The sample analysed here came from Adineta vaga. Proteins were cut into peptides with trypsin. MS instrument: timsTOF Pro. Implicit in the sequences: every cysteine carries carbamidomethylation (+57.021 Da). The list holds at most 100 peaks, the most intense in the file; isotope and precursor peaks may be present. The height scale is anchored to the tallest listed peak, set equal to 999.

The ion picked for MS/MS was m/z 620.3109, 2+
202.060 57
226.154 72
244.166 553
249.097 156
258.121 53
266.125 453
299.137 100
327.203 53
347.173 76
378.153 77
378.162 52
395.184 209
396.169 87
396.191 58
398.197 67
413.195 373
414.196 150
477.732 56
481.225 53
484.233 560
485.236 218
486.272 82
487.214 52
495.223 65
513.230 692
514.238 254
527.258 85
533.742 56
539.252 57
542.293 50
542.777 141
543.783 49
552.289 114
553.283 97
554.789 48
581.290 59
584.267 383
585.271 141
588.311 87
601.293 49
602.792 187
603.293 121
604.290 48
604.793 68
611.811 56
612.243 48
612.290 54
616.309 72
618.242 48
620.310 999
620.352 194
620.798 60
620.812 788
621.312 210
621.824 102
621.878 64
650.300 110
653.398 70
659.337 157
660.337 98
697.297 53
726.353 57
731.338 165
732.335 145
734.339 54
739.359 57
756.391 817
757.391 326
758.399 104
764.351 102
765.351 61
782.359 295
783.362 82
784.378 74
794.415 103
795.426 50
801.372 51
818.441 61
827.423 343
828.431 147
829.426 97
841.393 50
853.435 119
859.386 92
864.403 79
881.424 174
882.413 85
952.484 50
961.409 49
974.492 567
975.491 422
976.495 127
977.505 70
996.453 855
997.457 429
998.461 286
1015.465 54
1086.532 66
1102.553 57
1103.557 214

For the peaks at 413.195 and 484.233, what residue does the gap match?
A gap of 71.038 fits alanine (A), residue mass 71.037.

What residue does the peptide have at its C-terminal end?
K = lysine.

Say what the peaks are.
{"244.17": "y2 +PK", "659.34": "y6", "756.39": "y7 +P", "827.42": "y8 +A", "974.49": "y9 +F", "1102.55": "y10 +Q", "266.13": "b2 +HQ", "413.20": "b3 +F", "484.23": "b4 +A", "581.29": "b5 +P", "782.36": "b7 +SN", "881.42": "b8 +V", "996.45": "b9 +D", "226.15": "y2-18", "739.36": "y7-17", "542.78": "y10-18(2+)", "249.10": "b2-17", "395.18": "b3-18", "396.17": "b3-17", "650.30": "b6-18", "764.35": "b7-18", "864.40": "b8-17", "853.44": "a8", "620.31": "parent(2+)", "299.14": "int PSN", "347.17": "int QFA", "513.23": "int PSNVD", "396.19": "b3-18 iso1", "414.20": "b3 iso1", "485.24": "b4 iso1", "514.24": "int PSNVD iso1", "620.81": "parent(2+) iso1", "621.31": "parent(2+) iso2", "660.34": "y6 iso1", "757.39": "y7 iso1", "758.40": "y7 iso2", "765.35": "b7-18 iso1", "783.36": "b7 iso1", "828.43": "y8 iso1", "975.49": "y9 iso1", "976.50": "y9 iso2", "977.51": "y9 iso3", "997.46": "b9 iso1", "998.46": "b9 iso2"}

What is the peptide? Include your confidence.
* HQFAPSNVDPK | 99%